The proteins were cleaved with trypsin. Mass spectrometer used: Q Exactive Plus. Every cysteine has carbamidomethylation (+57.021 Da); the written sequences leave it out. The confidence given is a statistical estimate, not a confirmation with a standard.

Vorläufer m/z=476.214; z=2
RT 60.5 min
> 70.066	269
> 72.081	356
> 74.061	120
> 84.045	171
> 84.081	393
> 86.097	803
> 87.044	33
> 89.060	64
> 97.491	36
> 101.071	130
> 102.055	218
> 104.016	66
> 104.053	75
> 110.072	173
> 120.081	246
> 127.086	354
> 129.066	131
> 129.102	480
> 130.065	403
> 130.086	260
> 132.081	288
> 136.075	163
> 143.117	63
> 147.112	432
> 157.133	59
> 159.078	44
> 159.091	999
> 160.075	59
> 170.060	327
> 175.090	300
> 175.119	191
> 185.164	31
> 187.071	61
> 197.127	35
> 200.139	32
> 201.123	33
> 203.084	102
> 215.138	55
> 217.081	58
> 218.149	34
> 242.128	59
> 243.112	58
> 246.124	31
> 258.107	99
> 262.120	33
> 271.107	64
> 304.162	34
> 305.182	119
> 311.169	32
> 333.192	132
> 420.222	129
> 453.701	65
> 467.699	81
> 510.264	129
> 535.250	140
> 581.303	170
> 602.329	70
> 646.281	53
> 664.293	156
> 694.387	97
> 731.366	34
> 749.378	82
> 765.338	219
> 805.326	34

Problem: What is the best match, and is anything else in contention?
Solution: WTEDSWK (99%)

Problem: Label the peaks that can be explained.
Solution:
  147.112 y1
  333.192 y2
  420.222 y3
  535.250 y4
  664.293 y5
  765.338 y6
  129.102 y1-H2O
  130.086 y1-NH3
  646.281 y5-H2O
  467.699 precursor-NH3++
  74.061 Imm-T
  84.045 Imm-E-H2O
  84.081 Imm-K-NH3
  102.055 Imm-E
  159.091 Imm-W

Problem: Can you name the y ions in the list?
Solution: y1, y2, y3, y4, y5 and y6.